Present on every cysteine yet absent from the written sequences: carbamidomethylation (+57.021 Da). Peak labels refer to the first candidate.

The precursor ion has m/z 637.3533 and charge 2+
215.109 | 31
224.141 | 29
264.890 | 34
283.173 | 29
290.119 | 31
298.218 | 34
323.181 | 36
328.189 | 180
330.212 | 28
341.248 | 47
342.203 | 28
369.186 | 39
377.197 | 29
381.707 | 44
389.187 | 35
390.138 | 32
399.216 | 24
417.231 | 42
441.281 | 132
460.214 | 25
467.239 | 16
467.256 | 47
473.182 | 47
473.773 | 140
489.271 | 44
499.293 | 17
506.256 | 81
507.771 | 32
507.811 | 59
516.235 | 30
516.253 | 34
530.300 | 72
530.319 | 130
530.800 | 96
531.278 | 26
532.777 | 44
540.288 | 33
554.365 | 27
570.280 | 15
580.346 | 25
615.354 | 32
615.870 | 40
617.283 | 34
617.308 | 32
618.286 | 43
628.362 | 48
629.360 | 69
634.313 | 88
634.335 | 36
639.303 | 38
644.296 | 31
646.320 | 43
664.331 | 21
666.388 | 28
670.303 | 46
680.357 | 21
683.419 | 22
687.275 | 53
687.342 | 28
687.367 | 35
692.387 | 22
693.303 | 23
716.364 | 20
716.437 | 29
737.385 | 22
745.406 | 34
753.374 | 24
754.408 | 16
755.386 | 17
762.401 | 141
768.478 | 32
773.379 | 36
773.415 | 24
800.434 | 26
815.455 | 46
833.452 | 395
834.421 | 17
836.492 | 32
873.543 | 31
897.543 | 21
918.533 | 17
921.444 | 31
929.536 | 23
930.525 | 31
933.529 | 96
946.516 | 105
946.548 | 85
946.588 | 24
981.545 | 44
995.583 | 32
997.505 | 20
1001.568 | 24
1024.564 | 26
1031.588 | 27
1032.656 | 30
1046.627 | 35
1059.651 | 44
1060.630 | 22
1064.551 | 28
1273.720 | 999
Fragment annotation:
* 328.19 = b3
* 377.20 = y3
* 381.71 = y6^2
* 417.23 = y7^2
* 441.28 = b4
* 473.77 = y8^2
* 506.26 = y4
* 530.30 = y9^2
* 530.80 = y9^2 M+1
* 617.28 = y5-NH3
* 628.36 = parent-H2O^2
* 634.31 = y5
* 762.40 = y6
* 768.48 = b7
* 833.45 = y7
* 946.52 = y8
* 981.55 = b9-NH3
Candidate peptides: {"DVLLAKQETEK": "98%"}
PTMs: none
Formula: C55H96N14O20
Explained intensity: 31%
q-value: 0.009
Residues the ladder does not order: D1-V2, T9-K11

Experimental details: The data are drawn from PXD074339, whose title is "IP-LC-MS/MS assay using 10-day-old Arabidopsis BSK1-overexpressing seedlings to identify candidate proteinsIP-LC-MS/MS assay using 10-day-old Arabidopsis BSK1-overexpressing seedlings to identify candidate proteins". The sample comes from Arabidopsis thaliana. Sample details: material: seedlings; time: 10 days; extract: anti-GFP immunoprecipitation. Enzyme: trypsin. Acquisition: CID on timsTOF Pro.